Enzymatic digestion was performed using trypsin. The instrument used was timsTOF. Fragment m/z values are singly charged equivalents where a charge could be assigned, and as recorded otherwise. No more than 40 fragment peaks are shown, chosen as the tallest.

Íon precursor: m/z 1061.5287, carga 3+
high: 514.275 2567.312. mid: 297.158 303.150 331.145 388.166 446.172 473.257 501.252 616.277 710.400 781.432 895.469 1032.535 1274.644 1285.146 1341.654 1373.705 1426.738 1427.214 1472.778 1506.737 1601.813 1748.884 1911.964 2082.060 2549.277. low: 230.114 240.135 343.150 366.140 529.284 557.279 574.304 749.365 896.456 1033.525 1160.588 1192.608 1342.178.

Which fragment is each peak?
303.150 [a2] | 331.145 [b2] | 388.166 [b3] | 446.172 [C(+57.02)GLD internal] | 473.257 [a4] | 501.252 [b4] | 514.275 [y5] | 616.277 [b5] | 710.400 [y7] | 781.432 [y8] | 895.469 [y9] | 1032.535 [y10] | 1160.588 [y11] | 1274.644 [y12] | 1341.654 [y25²⁺] | 1373.705 [y13] | 1426.738 [y27²⁺] | 1472.778 [y14] | 1506.737 [y28²⁺] | 1601.813 [y15] | 1748.884 [y16] | 1911.964 [y17] | 2082.060 [y19] | 2549.277 [y24-H2O] | 2567.312 [y24]

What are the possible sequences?
  (+57.02)-IC(+57.02)GLDPSSTLGIYFEVVNQHNAPVPQGGR (0.85)

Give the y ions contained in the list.
y5, y7, y8, y9, y10, y11, y12, y13, y14, y15, y16, y17, y19, y24, y25, y27 and y28.